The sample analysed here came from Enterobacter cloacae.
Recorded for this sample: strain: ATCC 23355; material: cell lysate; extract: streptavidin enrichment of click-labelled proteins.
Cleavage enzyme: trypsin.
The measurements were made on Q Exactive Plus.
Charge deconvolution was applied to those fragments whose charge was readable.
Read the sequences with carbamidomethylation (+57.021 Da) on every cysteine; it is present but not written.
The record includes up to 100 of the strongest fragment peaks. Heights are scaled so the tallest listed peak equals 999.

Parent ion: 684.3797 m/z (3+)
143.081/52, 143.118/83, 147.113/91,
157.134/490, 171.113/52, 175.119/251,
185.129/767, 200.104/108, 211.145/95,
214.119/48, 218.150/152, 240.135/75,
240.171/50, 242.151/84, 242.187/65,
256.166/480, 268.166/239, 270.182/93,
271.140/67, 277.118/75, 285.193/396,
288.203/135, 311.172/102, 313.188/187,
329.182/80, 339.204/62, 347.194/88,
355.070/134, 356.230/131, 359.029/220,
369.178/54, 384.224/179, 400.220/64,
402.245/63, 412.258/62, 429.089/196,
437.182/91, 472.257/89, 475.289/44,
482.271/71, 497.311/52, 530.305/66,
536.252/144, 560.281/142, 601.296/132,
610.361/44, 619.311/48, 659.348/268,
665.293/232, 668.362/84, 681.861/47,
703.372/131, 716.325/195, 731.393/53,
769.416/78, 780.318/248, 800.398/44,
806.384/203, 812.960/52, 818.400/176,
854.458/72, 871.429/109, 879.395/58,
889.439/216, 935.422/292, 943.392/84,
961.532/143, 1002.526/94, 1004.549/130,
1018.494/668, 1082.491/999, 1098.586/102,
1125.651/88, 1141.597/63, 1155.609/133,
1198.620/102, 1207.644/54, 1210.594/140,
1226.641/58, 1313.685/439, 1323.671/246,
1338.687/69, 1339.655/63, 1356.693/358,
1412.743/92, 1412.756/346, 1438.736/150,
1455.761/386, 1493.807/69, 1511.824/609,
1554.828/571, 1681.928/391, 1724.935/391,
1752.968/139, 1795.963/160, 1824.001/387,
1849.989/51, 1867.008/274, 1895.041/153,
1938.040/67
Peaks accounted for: no ion series assigned
Putative peptide: unassigned
Observed mass: 2050.117 Da